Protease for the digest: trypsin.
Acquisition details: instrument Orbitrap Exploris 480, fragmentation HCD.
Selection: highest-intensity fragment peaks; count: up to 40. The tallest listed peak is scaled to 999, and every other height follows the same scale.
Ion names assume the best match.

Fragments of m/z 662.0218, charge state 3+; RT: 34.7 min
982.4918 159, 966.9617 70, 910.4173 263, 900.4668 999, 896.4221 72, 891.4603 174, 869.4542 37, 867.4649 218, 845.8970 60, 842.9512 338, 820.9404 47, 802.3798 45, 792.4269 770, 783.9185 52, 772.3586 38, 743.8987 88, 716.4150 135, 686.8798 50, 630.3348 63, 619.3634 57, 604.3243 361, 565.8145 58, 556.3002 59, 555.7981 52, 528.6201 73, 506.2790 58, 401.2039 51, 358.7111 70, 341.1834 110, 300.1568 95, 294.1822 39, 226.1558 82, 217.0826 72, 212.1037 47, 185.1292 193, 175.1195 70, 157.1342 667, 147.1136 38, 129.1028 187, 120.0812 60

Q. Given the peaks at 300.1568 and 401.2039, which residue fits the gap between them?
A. The gap amounts to 101.0471; the matching residue is threonine (T) at residue mass 101.0477.

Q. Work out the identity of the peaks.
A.
- 900.4668: y15^2
- 792.4269: y13^2
- 157.1342: a2
- 842.9512: y14^2
- 185.1292: b2
- 891.4603: y15-H2O^2
- 300.1568: b3
- 743.8987: y12^2
- 217.0826: int. DT
- 175.1195: y1
- 630.3348: y10^2
- 565.8145: y9^2
- 783.9185: y13-NH3^2
- 401.2039: b4
- 686.8798: y11^2
- 212.1037: int. PN

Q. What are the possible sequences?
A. AIDTPNLEVSLEELRER (99%)

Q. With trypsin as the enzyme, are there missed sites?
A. The missed-cleavage count is 1, with no cut after R15.